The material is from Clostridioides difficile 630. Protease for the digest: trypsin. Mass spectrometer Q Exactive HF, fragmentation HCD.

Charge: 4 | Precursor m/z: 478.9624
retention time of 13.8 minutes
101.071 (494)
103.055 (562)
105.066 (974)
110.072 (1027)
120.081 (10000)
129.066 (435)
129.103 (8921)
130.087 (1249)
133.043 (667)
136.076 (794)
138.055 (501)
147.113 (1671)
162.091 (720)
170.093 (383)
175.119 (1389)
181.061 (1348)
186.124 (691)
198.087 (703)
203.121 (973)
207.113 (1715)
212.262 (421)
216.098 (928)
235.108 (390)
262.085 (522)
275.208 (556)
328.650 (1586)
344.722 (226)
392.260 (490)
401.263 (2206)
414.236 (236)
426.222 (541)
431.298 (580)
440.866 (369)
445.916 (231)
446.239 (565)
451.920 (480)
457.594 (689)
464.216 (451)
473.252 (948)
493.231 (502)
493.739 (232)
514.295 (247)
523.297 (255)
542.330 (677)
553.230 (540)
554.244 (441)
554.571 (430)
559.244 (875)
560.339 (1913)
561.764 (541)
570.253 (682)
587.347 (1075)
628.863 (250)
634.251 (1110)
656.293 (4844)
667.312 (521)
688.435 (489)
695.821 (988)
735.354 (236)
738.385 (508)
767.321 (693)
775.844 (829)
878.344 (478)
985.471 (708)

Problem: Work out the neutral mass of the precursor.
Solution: The calculation (m/z − 1.00728) × 4 returns 1911.820 Da.

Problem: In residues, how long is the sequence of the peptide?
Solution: The peptide is 17 residues long.

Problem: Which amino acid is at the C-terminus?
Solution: It is arginine (R).

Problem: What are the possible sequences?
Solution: FSQC(+57.02)GPNHGSGKPSC(+57.02)HR
Confidence: 99%

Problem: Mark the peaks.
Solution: {"Imm-Q": 101.071, "Imm-H": 110.072, "Imm-F": 120.081, "Imm-C(cam)": 133.043, "y(1)": 175.119, "a(2)": 207.113, "b(2)": 235.108, "y(5)++": 328.650, "y(13)+++": 464.216, "y(9)++": 493.231, "y(4)": 559.244, "y(10)++": 561.764, "y(5)": 656.293, "y(12)++": 667.312, "y(13)++": 695.821, "y(14)-NH3++": 767.321, "y(14)++": 775.844, "y(9)": 985.471}